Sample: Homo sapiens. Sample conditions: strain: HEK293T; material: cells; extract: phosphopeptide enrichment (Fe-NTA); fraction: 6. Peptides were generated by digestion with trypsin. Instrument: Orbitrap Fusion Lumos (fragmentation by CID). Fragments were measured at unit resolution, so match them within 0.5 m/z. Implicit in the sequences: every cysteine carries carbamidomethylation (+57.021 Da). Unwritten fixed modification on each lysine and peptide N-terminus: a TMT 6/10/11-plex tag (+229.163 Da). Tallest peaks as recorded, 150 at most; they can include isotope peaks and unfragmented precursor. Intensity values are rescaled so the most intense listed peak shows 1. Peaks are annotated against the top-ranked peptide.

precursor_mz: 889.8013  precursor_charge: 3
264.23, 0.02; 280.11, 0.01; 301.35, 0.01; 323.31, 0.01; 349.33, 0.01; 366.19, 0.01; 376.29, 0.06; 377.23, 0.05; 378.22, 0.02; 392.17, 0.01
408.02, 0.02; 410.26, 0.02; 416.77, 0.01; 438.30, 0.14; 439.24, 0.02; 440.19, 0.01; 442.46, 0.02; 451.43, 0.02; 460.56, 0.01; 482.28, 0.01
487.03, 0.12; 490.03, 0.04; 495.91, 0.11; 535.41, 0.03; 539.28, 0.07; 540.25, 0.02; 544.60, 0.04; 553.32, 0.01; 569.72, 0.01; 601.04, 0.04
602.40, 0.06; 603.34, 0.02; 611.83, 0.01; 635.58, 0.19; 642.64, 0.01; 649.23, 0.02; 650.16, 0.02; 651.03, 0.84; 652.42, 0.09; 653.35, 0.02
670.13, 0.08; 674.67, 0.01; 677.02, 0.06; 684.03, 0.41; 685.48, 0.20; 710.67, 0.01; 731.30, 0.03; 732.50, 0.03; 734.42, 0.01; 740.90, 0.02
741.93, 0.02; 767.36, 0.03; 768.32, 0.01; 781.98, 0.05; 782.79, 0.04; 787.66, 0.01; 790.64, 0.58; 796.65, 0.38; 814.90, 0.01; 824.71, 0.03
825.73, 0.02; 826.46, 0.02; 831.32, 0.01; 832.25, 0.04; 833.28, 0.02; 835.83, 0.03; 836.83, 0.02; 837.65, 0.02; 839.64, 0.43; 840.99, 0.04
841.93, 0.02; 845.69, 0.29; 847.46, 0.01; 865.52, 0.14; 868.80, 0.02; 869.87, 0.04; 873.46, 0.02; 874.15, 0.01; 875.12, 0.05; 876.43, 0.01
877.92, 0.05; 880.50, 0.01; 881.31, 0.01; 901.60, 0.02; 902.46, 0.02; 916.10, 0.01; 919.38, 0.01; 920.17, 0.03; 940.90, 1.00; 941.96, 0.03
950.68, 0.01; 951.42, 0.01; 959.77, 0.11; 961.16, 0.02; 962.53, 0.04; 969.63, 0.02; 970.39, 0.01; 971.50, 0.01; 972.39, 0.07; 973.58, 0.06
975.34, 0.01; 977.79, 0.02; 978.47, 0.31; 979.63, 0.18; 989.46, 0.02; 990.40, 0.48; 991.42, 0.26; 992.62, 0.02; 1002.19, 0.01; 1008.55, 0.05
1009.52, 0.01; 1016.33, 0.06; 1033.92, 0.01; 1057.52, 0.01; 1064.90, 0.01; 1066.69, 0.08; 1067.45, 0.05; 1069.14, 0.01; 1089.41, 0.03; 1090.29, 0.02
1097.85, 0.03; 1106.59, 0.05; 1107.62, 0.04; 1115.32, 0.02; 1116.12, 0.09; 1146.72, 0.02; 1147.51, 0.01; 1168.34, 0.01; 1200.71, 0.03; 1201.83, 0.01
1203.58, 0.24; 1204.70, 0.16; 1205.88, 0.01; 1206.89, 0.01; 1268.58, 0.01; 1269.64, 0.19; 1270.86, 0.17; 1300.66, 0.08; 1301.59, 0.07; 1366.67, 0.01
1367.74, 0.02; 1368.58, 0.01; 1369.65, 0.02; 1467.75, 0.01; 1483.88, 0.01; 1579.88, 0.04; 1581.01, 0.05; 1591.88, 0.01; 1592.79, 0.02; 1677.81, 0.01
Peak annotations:
- 376.29: y1
- 539.28: y2
- 652.42: y3
- 767.36: y4
- 978.47: y6
- 1106.59: y7
- 1203.58: y8
- 1300.66: y9
- 651.03: y9^2
- 839.64: y12^2
- 875.12: y13^2
- 438.30: b2
- 535.41: b3
- 731.30: b5
- 990.40: b8
- 495.91: b8^2
- 1200.71: b10
- 601.04: b10^2
- 845.69: b14^2
- 1008.55: b17^2
- 1146.72: b19^2
- 1369.65: y10-H3PO4
- 685.48: y10-H3PO4^2
- 1579.88: y12-H3PO4
- 920.17: y15-H3PO4^2
- 972.39: b8-H2O
- 1269.64: b11-H3PO4
- 635.58: b11-H3PO4^2
- 684.03: b12-H3PO4^2
- 796.65: b14-H3PO4^2
- 1016.33: b18-H3PO4^2
- 1097.85: b19-H3PO4^2
- 410.26: a2
- 790.64: y11^2 or y12-H3PO4^2
- 959.77: b17-H3PO4^2 or y15-H2O^2
- 1066.69: y18-H3PO4^2 or y17^2
- 439.24: b2 M+1
- 540.25: y2 M+1
- 653.35: y3 M+1
- 768.32: y4 M+1
- 979.63: y6 M+1
- 991.42: b8 M+1
- 1107.62: y7 M+1
- 1201.83: b10 M+1
- 1204.70: y8 M+1
- 1301.59: y9 M+1
Assignment: AHPPVTSAPLS[Phospho]PPQPNDLYK (99%)
Modifications: phosphorylation on S11
Formula: C113[13C]8H190N27[15N]2O36P
Monoisotopic mass: 2666.3875 Da
Explained intensity: 65%
Backbone bonds with an ion: 14 of 19
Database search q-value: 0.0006
Protein: Angiomotin (AMOT, Q4VCS5)
Position in protein: 190-209
Organism: Homo sapiens
Neutral mass: 2666.382 Da